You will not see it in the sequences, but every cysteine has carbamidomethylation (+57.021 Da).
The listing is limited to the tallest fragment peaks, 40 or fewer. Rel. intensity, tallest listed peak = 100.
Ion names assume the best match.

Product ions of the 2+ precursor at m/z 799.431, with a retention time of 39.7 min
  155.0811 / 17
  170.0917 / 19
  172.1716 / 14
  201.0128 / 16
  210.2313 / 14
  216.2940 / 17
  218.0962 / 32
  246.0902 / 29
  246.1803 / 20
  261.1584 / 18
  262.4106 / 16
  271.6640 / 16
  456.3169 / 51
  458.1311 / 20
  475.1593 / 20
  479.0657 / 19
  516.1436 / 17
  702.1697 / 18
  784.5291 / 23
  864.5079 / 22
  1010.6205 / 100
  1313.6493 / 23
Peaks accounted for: 1010.6205 [y9]; 456.3169 [y4]; 218.0962 [a2]; 246.0902 [b2]; 784.5291 [y7]; 475.1593 [b4]; 246.1803 [y2]; 458.1311 [b4-NH3]
Shortlist:
1. NMNDLPESIKPIVK: probable, 90%
Chemical formula: C70H120N18O22S
Monoisotopic mass: 1596.8545 Da
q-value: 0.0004
Taxon: Flavobacterium johnsoniae
Order taken from the database: N1-M2, N3-D4, P6-E7, S8-K10, P11-I12, V13-K14

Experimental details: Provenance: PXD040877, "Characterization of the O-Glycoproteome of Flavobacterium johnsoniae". Taxonomy: Flavobacterium johnsoniae UW101. Recorded for this sample: strain: UW101; extract: SDS-PAGE gel bands, trypsin digest. The digesting enzyme was trypsin. The instrument in this experiment was Orbitrap Fusion Lumos.